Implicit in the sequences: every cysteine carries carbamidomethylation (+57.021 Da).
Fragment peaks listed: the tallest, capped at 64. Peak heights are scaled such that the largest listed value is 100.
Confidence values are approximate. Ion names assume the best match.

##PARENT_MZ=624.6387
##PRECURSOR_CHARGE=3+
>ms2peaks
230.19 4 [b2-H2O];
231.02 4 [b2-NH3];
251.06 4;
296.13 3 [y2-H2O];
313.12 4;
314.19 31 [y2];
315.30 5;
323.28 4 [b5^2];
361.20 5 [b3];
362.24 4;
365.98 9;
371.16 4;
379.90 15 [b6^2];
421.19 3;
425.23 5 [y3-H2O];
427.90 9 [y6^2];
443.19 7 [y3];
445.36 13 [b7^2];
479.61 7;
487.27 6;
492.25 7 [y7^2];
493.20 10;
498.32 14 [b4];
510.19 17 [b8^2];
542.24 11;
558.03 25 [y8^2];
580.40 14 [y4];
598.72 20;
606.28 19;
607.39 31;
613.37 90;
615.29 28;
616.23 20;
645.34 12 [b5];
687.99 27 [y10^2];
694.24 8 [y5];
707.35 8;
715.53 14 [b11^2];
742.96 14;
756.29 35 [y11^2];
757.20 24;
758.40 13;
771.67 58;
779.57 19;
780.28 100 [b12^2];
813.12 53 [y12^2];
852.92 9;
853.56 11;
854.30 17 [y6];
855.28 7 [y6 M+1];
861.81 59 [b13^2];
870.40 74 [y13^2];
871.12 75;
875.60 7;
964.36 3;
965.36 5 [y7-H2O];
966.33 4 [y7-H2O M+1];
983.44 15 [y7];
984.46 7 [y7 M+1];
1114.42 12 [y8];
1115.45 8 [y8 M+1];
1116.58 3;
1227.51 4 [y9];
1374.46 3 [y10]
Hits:
* K[Label:2H(4)]DLHFLMECNHEYK[Label:2H(4)] (almost certain, 99%)
PTMs: a SILAC label on K1 and a SILAC label on K14
Error: -0.2 ppm
From protein: Sorting nexin-9 (SNX9, Q9Y5X1)
Protein positions: 484-497
Order taken from the database: none

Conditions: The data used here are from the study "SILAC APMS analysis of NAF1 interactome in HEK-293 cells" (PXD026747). Sample species: Homo sapiens. Experimental condition: strain: Flp-In T-REx 293; material: cells; time: 3 h induction. Peptides were generated by digestion with trypsin. Note that the instrument was LTQ Orbitrap Elite. MS2 resolution: low (0.5 m/z tolerance).